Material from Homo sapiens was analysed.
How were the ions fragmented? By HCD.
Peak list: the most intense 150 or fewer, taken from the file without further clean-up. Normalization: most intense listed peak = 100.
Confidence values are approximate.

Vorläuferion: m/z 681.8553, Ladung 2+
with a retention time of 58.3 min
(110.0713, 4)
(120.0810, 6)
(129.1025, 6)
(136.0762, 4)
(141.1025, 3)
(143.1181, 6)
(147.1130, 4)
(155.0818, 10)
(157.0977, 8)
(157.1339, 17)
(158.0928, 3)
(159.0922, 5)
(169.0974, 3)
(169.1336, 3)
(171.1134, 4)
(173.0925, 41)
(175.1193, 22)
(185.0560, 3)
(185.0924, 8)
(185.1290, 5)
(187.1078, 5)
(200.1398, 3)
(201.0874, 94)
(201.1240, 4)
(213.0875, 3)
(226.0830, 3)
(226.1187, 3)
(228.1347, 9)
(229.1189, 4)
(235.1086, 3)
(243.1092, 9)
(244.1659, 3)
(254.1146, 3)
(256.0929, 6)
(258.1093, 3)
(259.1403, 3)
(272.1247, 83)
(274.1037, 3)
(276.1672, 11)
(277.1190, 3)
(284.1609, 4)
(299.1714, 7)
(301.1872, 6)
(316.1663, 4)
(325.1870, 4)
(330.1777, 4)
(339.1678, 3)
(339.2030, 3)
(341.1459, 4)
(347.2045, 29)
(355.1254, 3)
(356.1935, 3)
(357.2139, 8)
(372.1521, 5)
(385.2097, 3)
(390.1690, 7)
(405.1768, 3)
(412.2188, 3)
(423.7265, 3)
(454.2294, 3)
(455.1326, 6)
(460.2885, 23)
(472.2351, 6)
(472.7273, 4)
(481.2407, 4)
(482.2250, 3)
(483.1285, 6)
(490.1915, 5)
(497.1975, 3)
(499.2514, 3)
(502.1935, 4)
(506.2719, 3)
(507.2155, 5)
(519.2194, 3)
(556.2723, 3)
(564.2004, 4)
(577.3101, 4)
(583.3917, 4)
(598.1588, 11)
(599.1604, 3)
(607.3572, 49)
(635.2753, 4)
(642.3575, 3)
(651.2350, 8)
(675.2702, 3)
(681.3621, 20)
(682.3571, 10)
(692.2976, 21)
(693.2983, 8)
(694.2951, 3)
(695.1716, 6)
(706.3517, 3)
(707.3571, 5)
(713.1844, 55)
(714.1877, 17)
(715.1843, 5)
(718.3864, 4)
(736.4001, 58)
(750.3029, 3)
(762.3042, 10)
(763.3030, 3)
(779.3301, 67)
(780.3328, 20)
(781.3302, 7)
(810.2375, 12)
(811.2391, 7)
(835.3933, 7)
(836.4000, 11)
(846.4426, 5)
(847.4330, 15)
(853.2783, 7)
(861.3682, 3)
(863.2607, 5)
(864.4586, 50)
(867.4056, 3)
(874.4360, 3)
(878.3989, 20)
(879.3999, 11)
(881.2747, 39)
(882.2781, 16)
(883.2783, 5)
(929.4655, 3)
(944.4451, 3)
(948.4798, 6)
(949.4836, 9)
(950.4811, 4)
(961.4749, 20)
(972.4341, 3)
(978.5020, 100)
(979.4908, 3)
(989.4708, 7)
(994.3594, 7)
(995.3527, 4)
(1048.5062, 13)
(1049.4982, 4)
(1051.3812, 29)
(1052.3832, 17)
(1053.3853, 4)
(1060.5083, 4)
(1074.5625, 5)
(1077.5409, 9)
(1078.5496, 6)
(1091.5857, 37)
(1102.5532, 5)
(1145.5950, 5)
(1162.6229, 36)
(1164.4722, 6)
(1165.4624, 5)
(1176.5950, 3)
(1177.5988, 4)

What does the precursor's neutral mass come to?
M = (m/z − 1.00728) × 2 = 1361.696 Da.

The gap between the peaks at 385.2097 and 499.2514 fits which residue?
Difference 114.0417, in line with asparagine (N) (residue mass 114.0429).

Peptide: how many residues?
Peptide length = 12 residues.

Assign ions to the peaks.
y_1+ +R = 175.1193, y_2+ +T = 276.1672, y_3+ +A = 347.2045, y_4+ +L = 460.2885, y_5+ +F = 607.3572, y_6+ +E = 736.4001, y_7+ +Q = 864.4586, y_8+ +N = 978.5020, y_9+ +L = 1091.5857, y_10+ +A = 1162.6229, b_2+ +AE = 201.0874, b_3+ +A = 272.1247, b_4+ +L = 385.2097, b_5+ +N = 499.2514, y_1-NH3+ = 158.0928, y_2-NH3+ = 259.1403, y_3-NH3+ = 330.1777, y_6-H2O+ = 718.3864, y_7-H2O+ = 846.4426, y_7-NH3+ = 847.4330, y_7-H2O++ = 423.7265, y_8-NH3+ = 961.4749, y_9-NH3+ = 1074.5625, y_10-NH3+ = 1145.5950, b_3-H2O+ = 254.1146, b_5-H2O+ = 481.2407, b_5-NH3+ = 482.2250, a_2+ = 173.0925, a_4+ = 357.2139, internal-AL-CO = 157.1339, internal-AL = 185.1290, internal-LN-CO = 200.1398, internal-LN = 228.1347, internal-NQ = 243.1092, internal-QE = 258.1093, internal-EF = 277.1190, internal-ALN = 299.1714, internal-LNQ = 356.1935, internal-NQE = 372.1521, internal-QEF = 405.1768, internal-NQEF = 519.2194, F immonium = 120.0810

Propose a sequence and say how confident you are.
- AEALNQEFLATR | 0.99

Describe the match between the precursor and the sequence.
theoretical_mz=681.8542; error=+1.6 ppm.

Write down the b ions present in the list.
b2, b3, b4 and b5.